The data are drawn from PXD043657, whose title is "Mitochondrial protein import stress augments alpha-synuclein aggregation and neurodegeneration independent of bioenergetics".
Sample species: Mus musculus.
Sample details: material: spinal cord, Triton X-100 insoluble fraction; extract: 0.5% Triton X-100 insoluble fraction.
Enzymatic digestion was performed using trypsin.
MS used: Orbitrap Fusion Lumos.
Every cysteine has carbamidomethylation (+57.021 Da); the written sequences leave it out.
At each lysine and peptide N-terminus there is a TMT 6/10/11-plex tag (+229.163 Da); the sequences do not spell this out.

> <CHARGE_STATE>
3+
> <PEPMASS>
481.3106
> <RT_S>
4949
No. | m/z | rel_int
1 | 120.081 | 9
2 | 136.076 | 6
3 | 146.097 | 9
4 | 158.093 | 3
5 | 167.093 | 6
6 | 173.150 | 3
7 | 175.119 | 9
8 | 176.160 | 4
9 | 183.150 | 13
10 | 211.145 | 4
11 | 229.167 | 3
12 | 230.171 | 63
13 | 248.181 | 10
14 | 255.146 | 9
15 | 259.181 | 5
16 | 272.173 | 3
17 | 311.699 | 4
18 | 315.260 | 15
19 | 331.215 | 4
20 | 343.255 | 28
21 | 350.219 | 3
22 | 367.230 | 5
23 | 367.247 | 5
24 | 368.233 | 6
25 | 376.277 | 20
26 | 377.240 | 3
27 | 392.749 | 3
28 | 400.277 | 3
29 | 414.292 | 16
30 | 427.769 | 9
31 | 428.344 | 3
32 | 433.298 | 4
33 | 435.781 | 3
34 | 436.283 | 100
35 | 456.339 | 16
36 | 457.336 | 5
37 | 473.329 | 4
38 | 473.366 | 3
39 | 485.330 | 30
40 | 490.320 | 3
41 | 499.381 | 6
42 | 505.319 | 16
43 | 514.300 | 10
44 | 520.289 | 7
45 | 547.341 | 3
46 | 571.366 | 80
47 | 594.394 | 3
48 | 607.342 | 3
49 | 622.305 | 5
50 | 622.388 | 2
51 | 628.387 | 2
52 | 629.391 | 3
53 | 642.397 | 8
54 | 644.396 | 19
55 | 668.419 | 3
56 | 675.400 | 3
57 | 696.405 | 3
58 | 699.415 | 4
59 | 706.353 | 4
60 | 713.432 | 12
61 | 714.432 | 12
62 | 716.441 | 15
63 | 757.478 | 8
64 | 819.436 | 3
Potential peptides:
1. LLDPIREK (prob. 99%)
Precursor error: +2.1 ppm
Matched intensity: 60%
Bonds covered: 7 of 7
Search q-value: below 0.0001
Taxon: Mus musculus
Residues whose order the peaks leave open: none
Fragment annotation: y5^2 = 436.283, b3 = 571.366, cleaved tag = 230.171, b1 = 343.255, y1 = 376.277, y3-NH3 = 644.396, b2 = 456.339, y2 = 505.319, a1 = 315.260, int PI-CO = 183.150, y5-NH3^2 = 427.769, y4-NH3 = 757.478, y7^3 = 367.230, int PIR = 367.247, int PI = 211.145, y3^2 = 331.215, b4 = 668.419, a2 = 428.344